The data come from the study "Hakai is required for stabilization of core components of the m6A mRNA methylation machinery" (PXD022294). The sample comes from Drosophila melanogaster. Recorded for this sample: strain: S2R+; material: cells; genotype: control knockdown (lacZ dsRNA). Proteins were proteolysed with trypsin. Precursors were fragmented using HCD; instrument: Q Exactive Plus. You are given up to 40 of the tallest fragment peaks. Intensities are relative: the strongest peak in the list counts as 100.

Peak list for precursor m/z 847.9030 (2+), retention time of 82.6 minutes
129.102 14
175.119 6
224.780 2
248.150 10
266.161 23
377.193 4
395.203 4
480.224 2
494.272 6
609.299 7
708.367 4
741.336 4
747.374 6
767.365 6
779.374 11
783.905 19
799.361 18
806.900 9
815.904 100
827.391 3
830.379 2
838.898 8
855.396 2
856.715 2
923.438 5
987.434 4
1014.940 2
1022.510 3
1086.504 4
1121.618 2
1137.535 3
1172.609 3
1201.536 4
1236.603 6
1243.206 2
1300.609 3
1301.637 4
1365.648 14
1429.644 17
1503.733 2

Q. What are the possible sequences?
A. HKEVDVM[+15.9949]VNFASM[+15.9949]R
Match probability: 99%

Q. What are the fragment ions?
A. 175.12 y1; 480.22 y4; 741.34 y6; 987.43 y8; 1086.50 y9; 1201.54 y10; 1300.61 y11; 1429.64 y12; 779.37 y13++; 266.16 b2; 395.20 b3; 494.27 b4; 609.30 b5; 708.37 b6; 855.40 b7; 923.44 y8-CH4SO; 1022.51 y9-CH4SO; 1137.54 y10-CH4SO; 1236.60 y11-CH4SO; 1365.65 y12-CH4SO; 747.37 y13-CH4SO++; 248.15 b2-H2O; 377.19 b3-H2O; 815.90 parent-CH4SO++; 838.90 parent-H2O++

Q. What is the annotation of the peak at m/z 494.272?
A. m/z 494.272: b4, the first 4 residues (HKEV), charge 1+.

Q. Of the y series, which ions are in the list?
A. y1, y4, y6, y8, y9, y10, y11, y12 and y13.

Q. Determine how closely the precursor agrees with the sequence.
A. The calculated value is m/z 847.9031, and the resulting error is -0.1 ppm.

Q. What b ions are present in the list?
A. b2, b3, b4, b5, b6 and b7.